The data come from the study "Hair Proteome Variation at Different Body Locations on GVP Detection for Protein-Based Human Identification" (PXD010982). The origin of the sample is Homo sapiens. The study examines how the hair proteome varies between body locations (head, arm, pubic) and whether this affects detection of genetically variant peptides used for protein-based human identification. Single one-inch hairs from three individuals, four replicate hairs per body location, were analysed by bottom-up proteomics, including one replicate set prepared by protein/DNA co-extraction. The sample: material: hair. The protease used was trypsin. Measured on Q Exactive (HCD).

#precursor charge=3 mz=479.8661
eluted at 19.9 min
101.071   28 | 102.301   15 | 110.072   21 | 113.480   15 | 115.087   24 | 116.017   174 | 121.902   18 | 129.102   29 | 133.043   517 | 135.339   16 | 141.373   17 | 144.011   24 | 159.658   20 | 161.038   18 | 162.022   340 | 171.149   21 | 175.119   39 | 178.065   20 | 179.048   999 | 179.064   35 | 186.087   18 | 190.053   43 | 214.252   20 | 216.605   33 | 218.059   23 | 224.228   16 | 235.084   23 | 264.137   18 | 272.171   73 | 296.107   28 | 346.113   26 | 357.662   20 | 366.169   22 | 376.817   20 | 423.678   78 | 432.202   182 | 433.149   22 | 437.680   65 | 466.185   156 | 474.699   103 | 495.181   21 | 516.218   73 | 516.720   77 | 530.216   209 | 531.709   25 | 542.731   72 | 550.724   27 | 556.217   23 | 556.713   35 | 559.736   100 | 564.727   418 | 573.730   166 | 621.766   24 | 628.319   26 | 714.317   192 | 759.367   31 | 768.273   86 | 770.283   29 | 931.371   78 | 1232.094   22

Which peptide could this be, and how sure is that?
* C[Carbamidomethyl]YRPHC[Carbamidomethyl]GQSLC[Carbamidomethyl] (99%)

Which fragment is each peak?
ion	m/z
imm(Q)	101.071
imm(H)	110.072
a_1	133.043
y_1-H2O	161.038
y_1	179.048
internal GQ	186.087
internal C[Carbamidomethyl]G	218.059
a_2	296.107
b_5^2	357.662
internal C[Carbamidomethyl]GQS	433.149
b_6^2	437.680
b_7^2	466.185
b_8^2	530.216
b_9-H2O^2	564.727
b_9^2	573.730
b_10-NH3^2	621.766
b_5	714.317
b_7	931.371

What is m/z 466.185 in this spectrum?
It is b_7^2 at m/z 466.185: the first 7 residues (CYRPHCG), charge 2+.